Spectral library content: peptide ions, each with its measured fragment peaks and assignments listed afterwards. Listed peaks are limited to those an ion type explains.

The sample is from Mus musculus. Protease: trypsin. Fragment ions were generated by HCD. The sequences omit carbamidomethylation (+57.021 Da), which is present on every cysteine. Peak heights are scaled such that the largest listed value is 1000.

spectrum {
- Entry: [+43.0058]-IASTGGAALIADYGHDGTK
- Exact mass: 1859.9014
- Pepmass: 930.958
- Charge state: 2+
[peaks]
129.102/635 a(1)+
136.076/172 immonium Y
157.097/528 b(1)+
228.134/598 b(2)+
297.157/354 b(3)-H2O+
398.203/199 b(4)-H2O+
416.214/128 b(4)+
455.224/356 b(5)-H2O+
512.244/112 b(6)-H2O+
530.256/343 b(6)+
557.266/114 y(5)+
601.293/190 b(7)+
614.287/204 y(6)+
672.329/124 b(8)+
777.350/590 y(7)+
892.378/401 y(8)+
963.416/1000 y(9)+
1076.503/707 y(10)+
1189.588/693 y(11)+
1260.621/500 y(12)+
1388.682/144 y(14)+
1445.695/308 y(15)+
}
Certainty: 0.90